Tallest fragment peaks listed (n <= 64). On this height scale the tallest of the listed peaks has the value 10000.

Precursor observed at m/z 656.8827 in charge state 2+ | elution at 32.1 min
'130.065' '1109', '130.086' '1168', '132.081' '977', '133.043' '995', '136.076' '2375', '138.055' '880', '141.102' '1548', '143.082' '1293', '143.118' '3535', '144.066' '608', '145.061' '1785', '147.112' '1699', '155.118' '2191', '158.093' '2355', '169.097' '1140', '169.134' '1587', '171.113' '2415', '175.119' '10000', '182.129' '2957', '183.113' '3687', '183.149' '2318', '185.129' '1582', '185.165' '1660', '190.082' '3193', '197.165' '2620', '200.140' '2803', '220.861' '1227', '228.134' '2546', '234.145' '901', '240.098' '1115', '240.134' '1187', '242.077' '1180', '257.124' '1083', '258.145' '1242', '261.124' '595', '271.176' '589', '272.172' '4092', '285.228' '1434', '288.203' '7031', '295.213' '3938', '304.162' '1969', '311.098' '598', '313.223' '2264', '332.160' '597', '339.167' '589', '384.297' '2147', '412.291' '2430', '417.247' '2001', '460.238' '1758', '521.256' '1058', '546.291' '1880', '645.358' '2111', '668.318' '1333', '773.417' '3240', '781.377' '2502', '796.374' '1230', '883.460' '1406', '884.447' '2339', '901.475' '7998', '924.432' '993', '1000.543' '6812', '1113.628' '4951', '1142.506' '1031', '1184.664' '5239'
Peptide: KALVQQVEELR - confident
Formula: C57H101N17O18
Calculated mass: 1311.7510 Da
Precursor mass error: -0.2 ppm
Explained intensity: 58%
Cleavages seen: 10 of 10
Measured neutral mass: 1311.751 Da
Peptide ends: one end was not made by the enzyme
Peak identities: 175.119 = y1; 288.203 = y2; 417.247 = y3; 546.291 = y4; 645.358 = y5; 773.417 = y6; 901.475 = y7; 1000.543 = y8; 1113.628 = y9; 1184.664 = y10; 200.140 = b2; 313.223 = b3; 412.291 = b4; 158.093 = y1-NH3; 271.176 = y2-NH3; 883.460 = y7-H2O; 884.447 = y7-NH3; 182.129 = b2-H2O; 183.113 = b2-NH3; 295.213 = b3-H2O; 285.228 = a3; 384.297 = a4; 185.129 = internal-AL; 228.134 = internal-VQ; 257.124 = internal-QQ

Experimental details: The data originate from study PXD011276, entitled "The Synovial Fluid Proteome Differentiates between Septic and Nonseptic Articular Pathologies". Source species: Equus caballus. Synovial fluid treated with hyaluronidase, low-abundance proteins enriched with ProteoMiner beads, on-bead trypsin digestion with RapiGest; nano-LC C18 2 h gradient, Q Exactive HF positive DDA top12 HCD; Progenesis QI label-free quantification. Sample details: material: synovial fluid; health: osteoarthritis; extract: ProteoMiner low-abundance protein enrichment, on-bead tryptic digest. Proteolytic enzyme: trypsin.